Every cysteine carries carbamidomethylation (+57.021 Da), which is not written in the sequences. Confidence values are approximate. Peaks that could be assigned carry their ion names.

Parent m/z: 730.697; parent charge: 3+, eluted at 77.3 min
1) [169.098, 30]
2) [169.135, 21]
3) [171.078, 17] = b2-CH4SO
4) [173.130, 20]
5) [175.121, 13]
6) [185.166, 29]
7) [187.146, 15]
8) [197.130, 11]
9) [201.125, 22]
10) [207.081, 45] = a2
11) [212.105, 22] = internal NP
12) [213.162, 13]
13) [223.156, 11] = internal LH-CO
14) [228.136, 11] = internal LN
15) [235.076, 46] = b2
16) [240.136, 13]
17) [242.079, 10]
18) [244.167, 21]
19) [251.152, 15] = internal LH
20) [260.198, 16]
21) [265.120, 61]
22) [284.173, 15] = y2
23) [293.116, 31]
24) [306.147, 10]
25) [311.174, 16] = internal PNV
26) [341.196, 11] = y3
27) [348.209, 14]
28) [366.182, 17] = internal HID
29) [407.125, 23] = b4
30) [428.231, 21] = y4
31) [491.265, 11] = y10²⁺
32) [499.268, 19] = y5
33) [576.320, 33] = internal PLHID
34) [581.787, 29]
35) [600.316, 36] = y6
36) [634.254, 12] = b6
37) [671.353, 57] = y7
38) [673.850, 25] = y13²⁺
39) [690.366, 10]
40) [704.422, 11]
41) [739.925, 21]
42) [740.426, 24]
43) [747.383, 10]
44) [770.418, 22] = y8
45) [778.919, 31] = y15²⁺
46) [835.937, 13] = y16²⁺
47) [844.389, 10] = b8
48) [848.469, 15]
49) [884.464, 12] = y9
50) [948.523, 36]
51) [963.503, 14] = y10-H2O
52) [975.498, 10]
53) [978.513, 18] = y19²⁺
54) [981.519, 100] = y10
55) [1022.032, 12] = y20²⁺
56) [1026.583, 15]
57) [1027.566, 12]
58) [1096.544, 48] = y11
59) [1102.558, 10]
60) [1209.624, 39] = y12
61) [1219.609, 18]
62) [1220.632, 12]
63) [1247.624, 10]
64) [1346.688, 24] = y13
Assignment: M[+15.9949]SGDLNPLHIDPNVATASGHK
P(correct): 99%
Modifications: oxidation on M1
Elemental formula: C92H148N28O32S
Monoisotopic mass: 2189.0535 Da
Cleavages seen: 17 of 20
Species: Bombyx mori
Precursor neutral mass: 2189.069 Da
Stretches of unproven order: G3-D4, P7-L8, H20-K21

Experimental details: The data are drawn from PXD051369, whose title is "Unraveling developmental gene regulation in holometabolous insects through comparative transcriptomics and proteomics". The sample derives from Bombyx mori. Recorded for this sample: material: whole animal; time: egg, freshly laid (white); stage: egg. Cleavage enzyme: trypsin. Precursors were fragmented using HCD; instrument: Orbitrap Exploris 480.